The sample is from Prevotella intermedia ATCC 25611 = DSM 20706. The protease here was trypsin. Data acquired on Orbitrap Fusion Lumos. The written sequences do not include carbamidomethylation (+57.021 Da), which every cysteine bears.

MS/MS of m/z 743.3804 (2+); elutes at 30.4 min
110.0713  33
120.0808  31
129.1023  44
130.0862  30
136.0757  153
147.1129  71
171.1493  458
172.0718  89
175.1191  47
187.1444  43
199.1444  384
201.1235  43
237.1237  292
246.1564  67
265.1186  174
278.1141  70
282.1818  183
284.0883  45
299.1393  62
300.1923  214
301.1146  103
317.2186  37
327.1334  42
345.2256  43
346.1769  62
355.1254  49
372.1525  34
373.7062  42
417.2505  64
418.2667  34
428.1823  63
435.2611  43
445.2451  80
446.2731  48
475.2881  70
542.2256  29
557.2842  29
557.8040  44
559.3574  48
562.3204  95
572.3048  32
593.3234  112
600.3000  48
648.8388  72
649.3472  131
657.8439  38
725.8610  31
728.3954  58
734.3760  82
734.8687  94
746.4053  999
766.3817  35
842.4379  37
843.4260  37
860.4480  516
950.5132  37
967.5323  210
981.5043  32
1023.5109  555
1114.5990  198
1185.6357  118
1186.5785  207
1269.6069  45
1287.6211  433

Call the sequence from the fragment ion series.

A neutral mass of 1484.746 Da follows from the precursor at m/z 743.3804 with charge 2+.

From a start of water plus a proton (19.018), the y ions read from the C-terminal end:
y1 147.1129: +128.0951 = K
y3 317.2186: +170.1057 = possibly A + V, or G + L/I (order not shown)
y4 418.2667: +101.0481 = T
y5 475.2881: +57.0214 = G
y6 562.3204: +87.0323 = S
y7 649.3472: +87.0268 = S
y8 746.4053: +97.0581 = P
y9 860.4480: +114.0427 = N
y10 1023.5109: +163.0629 = Y
y11 1186.5785: +163.0676 = Y
y12 1287.6211: +101.0426 = T
The whole peptide (MH+) lies 198.13 above the last y ion, matching a mass that would fit V + V

We read the b series from the N-terminus, starting from a proton (1.007):
b2 199.1444: +198.1371 = a mass that would fit V + V
b3 300.1923: +101.0479 = T

These steps get as far as {198.1371}TYYNPSSGT{170.1057}K, leaving the gaps open.

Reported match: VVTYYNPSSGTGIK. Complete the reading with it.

VV weighs 198.137, for the gap of 198.1371.
GI weighs 170.106, for the gap of 170.1057.
Total: 1484.751 Da calculated, 1484.746 Da from the precursor.

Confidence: high
Peaks accounted for:
y1-H2O 129.1023
y1-NH3 130.0862
imm(Y) 136.0757
y1 147.1129
a2 171.1493
b2 199.1444
int(VT) 201.1235
int(TY-CO) 237.1237
int(TY) 265.1186
int(YN) 278.1141
b3-H2O 282.1818
int(YY-CO) 299.1393
b3 300.1923
y3 317.2186
int(YY) 327.1334
y8++ 373.7062
y4 418.2667
int(TYY) 428.1823
b4-H2O 445.2451
y5 475.2881
int(TYYN) 542.2256
y6 562.3204
y7 649.3472
y8-H2O 728.3954
precursor-H2O++ 734.3760
precursor-NH3++ 734.8687
y8 746.4053
y9-H2O 842.4379
y9-NH3 843.4260
y9 860.4480
y10 1023.5109
y11 1186.5785
y12-H2O 1269.6069
y12 1287.6211